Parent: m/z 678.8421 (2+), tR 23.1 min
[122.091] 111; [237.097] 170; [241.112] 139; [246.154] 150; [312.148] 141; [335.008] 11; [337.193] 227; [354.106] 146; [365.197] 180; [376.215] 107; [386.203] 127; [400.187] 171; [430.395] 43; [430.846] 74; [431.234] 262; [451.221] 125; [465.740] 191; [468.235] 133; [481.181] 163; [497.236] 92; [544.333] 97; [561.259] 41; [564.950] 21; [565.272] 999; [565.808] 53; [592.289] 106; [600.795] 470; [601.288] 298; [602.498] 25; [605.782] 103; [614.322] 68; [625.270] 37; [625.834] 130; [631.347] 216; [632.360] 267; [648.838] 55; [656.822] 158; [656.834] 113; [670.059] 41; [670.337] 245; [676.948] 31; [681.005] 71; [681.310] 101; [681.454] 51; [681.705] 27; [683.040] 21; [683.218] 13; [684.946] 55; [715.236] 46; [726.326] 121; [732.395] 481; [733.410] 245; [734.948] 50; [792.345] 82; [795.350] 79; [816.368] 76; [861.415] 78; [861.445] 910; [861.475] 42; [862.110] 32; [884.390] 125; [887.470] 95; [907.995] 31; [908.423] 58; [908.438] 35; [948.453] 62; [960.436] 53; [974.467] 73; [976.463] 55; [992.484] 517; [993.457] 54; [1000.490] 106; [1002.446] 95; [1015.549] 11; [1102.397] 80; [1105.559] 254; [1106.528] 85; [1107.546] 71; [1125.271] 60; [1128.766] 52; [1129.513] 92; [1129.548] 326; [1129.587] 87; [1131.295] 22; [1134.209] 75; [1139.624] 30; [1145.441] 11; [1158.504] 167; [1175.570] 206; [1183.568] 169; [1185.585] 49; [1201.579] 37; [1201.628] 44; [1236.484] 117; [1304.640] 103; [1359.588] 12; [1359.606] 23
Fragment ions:
  246.154 y2 +AR
  431.234 y4 +GQ
  631.347 y6 +SL
  732.395 y7 +T
  861.445 y8 +E
  992.484 y9 +M
  1129.548 y10 +H
  565.272 y10++
  600.795 y11++ +A
  365.197 b3 +(cam)-VAH
  625.270 b5 +ME
  726.326 b6 +T
  614.322 y6-NH3
  974.467 y9-H2O
  1183.568 y11-NH3
  592.289 y11-NH3++
  795.350 b7-H2O
  908.423 b8-H2O
  337.193 a3
  670.337 p-NH3++
  386.203 SLGQ internal
Putative IDs: {"(cam)-VAHMETSLGQAR": "fairly confident, 85%", "none of these": "doubtful, 15%"}
Modified residues: carbamidomethylation on the N-terminus
Molecular formula: C55H93N19O19S
Theoretical neutral mass: 1355.6616 Da
Protein's organism: Homo sapiens
Stretches of unproven order: S7-L8, G9-Q10, A11-R12

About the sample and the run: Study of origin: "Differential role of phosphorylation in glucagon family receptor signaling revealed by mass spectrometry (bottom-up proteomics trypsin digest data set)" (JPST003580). The sample comes from Homo sapiens. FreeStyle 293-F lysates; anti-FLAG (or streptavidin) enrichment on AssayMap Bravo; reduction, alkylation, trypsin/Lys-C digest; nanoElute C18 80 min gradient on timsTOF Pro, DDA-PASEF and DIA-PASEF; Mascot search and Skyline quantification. Experimental condition: strain: FreeStyle 293-F; material: cells; treatment: glucagon (1-29); dose: 1 µM; time: 10 min. Protease for the digest: trypsin.